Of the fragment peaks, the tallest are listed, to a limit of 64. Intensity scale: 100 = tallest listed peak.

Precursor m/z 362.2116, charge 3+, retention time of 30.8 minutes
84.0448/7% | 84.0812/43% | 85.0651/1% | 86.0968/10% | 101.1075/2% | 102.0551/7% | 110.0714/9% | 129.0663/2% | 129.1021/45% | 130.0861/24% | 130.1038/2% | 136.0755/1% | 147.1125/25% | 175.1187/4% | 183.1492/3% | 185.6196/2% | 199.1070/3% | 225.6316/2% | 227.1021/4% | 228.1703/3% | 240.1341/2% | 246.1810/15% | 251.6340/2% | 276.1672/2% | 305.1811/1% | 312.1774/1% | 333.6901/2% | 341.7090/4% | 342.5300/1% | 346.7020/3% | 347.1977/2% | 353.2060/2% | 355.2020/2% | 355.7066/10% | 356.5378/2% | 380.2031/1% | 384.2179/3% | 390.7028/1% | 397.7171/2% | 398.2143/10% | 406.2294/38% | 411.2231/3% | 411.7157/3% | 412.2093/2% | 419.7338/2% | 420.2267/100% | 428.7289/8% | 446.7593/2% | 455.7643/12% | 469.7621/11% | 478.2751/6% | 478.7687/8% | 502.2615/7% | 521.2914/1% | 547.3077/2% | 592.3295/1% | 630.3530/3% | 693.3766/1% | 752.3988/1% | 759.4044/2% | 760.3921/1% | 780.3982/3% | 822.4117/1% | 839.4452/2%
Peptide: RGRPAATEVK
Posterior probability: 0.99
Close rivals: n/a
Modifications: none | Molecular formula: C45H81N17O14 | Theoretical neutral mass: 1083.6149 Da | Mass error: -1.8 ppm | Matched intensity: 69% | Bond coverage: 6 of 9 | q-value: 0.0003 | Precursor neutral mass: 1083.613 Da
Interpreted peaks:
ion	m/z
imm E-H2O	84.04
imm K-NH3	84.08
imm K	101.11
imm E	102.06
y1-H2O	129.10
y1-NH3	130.09
y1-H2O iso1	130.10
y1	147.11
b3 2+	185.62
b4-NH3 2+	225.63
y2-H2O	228.17
int PAA	240.13
y2	246.18
b6 2+	305.18
b7-H2O 2+	346.70
b7-NH3 2+	347.20
b3-NH3	353.21
b7 2+	355.71
p-NH3 3+	356.54
b8-H2O 2+	411.22
b8-NH3 2+	411.72
b8 2+	420.23
y9-H2O 2+	455.76
b9 2+	469.76
b5-NH3	521.29
y5	547.31
b6-NH3	592.33
b7-NH3	693.38
b8-NH3	822.41
b8	839.45

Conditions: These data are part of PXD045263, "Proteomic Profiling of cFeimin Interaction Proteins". Sample from Homo sapiens. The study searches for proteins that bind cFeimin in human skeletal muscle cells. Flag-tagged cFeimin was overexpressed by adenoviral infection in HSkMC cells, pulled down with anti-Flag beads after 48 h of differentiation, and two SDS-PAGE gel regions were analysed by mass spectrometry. The sample: strain: HSkMC; material: skeletal muscle cells; genotype: overexpression of Flag-tagged cFeimin; treatment: adenoviral infection; bait Flag-cFeimin; time: 48 h differentiation; extract: anti-Flag (DYKDDDK) agarose pull-down; fraction: gel region 75-150 kDa. Protease for the digest: trypsin. Measured on Orbitrap Fusion (HCD).